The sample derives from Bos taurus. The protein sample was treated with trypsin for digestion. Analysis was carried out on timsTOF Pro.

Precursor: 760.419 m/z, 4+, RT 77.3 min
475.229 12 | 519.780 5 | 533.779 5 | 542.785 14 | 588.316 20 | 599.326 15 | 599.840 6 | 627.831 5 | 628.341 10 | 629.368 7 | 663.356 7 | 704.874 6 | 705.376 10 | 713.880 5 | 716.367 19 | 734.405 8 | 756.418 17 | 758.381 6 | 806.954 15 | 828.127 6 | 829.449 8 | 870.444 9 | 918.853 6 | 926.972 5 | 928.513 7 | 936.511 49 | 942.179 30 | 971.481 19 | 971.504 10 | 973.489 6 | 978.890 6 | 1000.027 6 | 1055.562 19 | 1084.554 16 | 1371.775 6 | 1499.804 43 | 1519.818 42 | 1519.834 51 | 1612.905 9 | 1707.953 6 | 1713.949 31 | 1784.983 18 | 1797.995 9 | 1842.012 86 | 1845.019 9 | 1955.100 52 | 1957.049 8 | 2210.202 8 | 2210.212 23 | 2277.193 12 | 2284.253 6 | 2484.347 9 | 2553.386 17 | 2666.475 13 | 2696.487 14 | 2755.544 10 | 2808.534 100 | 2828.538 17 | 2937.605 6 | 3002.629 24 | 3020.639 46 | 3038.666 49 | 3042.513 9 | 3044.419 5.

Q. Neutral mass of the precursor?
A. M = (m/z − 1.00728) × 4 = 3037.647 Da.

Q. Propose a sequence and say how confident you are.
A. TIEDLRDQILGATIENSKIVLQIDNAR (prob. 99%)

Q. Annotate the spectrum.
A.
475.229,y4
533.779,b9-H2O(2+)
542.785,b9(2+)
588.316,y5
599.326,b10(2+)
627.831,b11(2+)
663.356,b12(2+)
704.874,b13-H2O(2+)
705.376,b13-NH3(2+)
713.880,b13(2+)
716.367,y6
806.954,y14(2+)
829.449,y7
926.972,b17-NH3(2+)
928.513,y8
942.179,y25(3+)
971.481,b8
1084.554,b9
1499.804,y13
1519.834,parent(2+)
1612.905,y14
1713.949,y15
1784.983,y16
1842.012,y17
1955.100,y18
2210.202,b20
2937.605,y26

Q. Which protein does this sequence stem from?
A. Keratin, type I cytoskeletal 19 (KRT19, P08728), residues 132 to 158.

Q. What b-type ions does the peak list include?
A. b8, b9, b10, b11, b12, b13 and b20.

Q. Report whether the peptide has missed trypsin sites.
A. 2: after R6 and K18.